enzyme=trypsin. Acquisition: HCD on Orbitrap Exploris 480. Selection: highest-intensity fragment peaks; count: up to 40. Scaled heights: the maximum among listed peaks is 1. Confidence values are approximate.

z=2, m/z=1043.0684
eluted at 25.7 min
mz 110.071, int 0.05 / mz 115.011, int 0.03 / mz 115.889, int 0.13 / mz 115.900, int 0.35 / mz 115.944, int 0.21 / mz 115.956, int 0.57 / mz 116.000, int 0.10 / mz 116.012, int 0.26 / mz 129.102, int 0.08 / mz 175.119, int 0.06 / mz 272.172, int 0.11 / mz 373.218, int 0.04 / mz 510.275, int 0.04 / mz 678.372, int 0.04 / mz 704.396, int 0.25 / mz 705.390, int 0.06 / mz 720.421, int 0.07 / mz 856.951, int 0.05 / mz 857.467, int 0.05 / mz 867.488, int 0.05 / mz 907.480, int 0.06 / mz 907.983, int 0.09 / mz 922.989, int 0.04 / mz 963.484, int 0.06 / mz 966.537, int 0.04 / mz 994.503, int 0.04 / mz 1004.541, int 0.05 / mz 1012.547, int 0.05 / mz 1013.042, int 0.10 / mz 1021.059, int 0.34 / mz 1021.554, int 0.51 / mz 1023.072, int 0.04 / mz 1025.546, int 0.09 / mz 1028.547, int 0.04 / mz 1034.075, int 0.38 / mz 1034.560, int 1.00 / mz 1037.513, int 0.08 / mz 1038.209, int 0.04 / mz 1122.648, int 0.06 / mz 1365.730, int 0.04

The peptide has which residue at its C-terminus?
It is arginine (R).

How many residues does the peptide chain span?
Residues: 18.

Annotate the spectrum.
110.071 → immonium H
175.119 → y1
272.172 → y2
373.218 → y3
510.275 → y4
704.396 → y12^2+
720.421 → y6
856.951 → b15^2+
867.488 → y7
907.480 → b16^2+
907.983 → b16^2+ 13C
963.484 → b9
966.537 → y8
1034.075 → prec-18^2+
1034.560 → prec-17^2+
1122.648 → y9
1365.730 → b12

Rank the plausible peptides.
KISYGEGVERVFPLHTPR
Certainty: 99%

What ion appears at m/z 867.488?
m/z 867.488 corresponds to y7, i.e. the last 7 residues (FPLHTPR), charge 1+.

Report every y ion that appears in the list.
y1, y2, y3, y4, y6, y7, y8, y9 and y12.

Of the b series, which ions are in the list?
b9, b12, b15 and b16.